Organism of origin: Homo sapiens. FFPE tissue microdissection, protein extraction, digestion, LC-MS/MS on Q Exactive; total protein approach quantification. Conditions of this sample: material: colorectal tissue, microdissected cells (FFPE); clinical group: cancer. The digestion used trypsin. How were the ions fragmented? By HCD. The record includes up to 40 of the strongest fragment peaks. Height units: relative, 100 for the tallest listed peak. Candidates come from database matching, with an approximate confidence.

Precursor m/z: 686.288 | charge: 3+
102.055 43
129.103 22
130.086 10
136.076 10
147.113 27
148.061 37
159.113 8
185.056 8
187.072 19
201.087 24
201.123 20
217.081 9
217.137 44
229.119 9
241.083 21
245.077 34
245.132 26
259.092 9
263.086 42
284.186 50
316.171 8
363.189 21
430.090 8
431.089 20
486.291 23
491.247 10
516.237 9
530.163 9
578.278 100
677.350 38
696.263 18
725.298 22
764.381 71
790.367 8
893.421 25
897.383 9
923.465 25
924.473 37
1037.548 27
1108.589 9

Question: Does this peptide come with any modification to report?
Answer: No reportable modification.

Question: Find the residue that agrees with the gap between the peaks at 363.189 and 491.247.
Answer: Taking the difference yields 128.058, in agreement with glutamine (Q), residue mass 128.059.

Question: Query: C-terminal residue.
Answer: K (lysine).

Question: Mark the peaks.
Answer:
578.278: y5
764.381: y7
217.137: a2
102.055: E immonium
677.350: y6
147.113: y1
245.132: b2
893.421: y8
129.103: y1-H2O
363.189: y3
491.247: y4
130.086: y1-NH3
316.171: b3

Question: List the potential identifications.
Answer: MLAESDESGDEESVSQTDK [99%]